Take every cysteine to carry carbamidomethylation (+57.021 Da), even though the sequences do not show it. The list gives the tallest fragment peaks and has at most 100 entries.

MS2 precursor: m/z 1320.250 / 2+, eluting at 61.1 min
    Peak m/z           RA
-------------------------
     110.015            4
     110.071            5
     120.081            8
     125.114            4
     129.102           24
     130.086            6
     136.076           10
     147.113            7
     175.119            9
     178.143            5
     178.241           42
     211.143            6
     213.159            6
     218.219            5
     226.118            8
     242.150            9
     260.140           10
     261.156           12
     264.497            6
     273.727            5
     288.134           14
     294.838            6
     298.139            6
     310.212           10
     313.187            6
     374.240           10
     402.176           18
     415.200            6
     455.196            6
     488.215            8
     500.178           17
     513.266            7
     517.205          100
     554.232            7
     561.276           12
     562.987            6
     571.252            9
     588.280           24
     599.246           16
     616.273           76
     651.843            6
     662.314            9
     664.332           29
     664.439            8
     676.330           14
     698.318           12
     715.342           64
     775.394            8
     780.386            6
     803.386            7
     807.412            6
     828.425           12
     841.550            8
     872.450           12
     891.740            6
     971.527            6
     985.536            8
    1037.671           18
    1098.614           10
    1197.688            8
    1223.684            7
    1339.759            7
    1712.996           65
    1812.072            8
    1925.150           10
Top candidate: [Delta:H(2)C(2)]-NFNDVVIVPSKAEYPVLLQLLNK
Confidence in the match: strong, 90%
Backbone bonds with an ion: 12 of 22; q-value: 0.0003; Neutral mass: 2638.485 Da; Stretches of unproven order: N1-F2, P9-Y14, P15-V16, L17-L20
Peak assignments: 147.113 (y1); 261.156 (y2); 374.240 (y3); 841.550 (y7); 1037.671 (y9); 1712.996 (y15); 1812.072 (y16); 1925.150 (y17); 288.134 (b2); 402.176 (b3); 517.205 (b4); 616.273 (b5); 715.342 (b6); 828.425 (b7); 129.102 (y1-H2O); 130.086 (y1-NH3); 500.178 (b4-NH3); 599.246 (b5-NH3); 698.318 (b6-NH3); 260.140 (a2); 588.280 (a5); 213.159 (int. VI); 242.150 (int. LQ); 310.212 (int. IVP); 313.187 (int. PSK); 513.266 (int. PSKAE); 664.439 (int. PVLLQL); 676.330 (int. PSKAEY); 120.081 (imm. F); 136.076 (imm. Y)

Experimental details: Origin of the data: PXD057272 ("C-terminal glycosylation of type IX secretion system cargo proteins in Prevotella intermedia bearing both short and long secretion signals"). Derived from Prevotella intermedia ATCC 25611 = DSM 20706. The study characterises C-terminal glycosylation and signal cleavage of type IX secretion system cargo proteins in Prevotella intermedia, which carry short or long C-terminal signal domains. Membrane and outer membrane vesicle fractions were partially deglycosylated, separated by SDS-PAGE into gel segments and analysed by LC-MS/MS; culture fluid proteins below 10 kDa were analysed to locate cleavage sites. Sample details: strain: ATCC 25611; medium: brain-heart infusion and tryptic soy broth with hemin, vitamin K and cysteine; time: 24 h growth. Proteins were cut into peptides with trypsin. Data acquired on Orbitrap Fusion Lumos.